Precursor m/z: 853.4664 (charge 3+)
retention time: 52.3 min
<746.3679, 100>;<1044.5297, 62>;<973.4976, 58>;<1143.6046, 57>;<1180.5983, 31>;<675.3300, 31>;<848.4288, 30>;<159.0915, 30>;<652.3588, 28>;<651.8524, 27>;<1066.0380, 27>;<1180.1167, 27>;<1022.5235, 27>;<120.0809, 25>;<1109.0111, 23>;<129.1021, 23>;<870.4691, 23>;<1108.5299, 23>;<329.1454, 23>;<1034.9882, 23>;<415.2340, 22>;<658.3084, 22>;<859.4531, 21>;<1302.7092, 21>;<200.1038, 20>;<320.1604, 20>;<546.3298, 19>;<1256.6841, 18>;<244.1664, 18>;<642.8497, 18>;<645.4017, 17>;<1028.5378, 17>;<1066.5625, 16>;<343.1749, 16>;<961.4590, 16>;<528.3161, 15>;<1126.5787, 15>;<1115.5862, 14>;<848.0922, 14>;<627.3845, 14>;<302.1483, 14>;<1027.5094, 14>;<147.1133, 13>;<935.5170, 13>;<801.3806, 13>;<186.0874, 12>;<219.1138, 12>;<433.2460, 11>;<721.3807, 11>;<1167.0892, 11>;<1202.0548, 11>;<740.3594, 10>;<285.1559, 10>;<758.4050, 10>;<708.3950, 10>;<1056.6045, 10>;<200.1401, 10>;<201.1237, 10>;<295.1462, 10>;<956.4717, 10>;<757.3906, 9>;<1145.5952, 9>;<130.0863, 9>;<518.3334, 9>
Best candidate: FATILVNSSLANAIVANIATDNTPK
P(correct): 99%
Other possibilities: none
Molecular formula: C113H188N30O37 | Theoretical neutral mass: 2557.3752 Da | Precursor mass error: +0.9 ppm | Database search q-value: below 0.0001 | Protein match: Peptidase M28 (Celly_3141, F0RE03) | Location: 244-268 | Organism: Cellulophaga lytica | Order not fixed by the main ion series: F1-A2, N7-A11, N12-A13, T20-T23
Assigned peaks:
imm. F: 120.08
y1-H2O: 129.10
y1-NH3: 130.09
y1: 147.11
internal-AN: 186.09
internal-SL: 201.12
b2: 219.11
y2: 244.17
internal-VAN: 285.16
b3-H2O: 302.15
b3: 320.16
b4-H2O: 415.23
b4: 433.25
a5: 518.33
b5-H2O: 528.32
b5: 546.33
b6-H2O: 627.38
b6: 645.40
y6-NH3: 658.31
y6: 675.33
y14 2+: 721.38
y7: 746.37
y8: 859.45
y9-NH3: 956.47
y9: 973.50
y10-NH3: 1027.51
y10: 1044.53
y11-NH3: 1126.58
y11: 1143.60
y12: 1256.68
b13: 1302.71

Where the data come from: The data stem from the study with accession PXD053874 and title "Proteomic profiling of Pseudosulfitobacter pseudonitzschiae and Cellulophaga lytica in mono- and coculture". Species in the dataset: Cellulophaga lytica and Pseudosulfitobacter pseudonitzschiae. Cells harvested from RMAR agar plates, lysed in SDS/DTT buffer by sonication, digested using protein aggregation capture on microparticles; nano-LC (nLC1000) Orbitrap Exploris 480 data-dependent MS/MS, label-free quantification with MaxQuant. Conditions of this sample: material: cells from agar colonies; medium: RMAR agar (1.2% agar). The digest was prepared with trypsin. Fragmentation was carried out by HCD, with Orbitrap Exploris 480 as the instrument.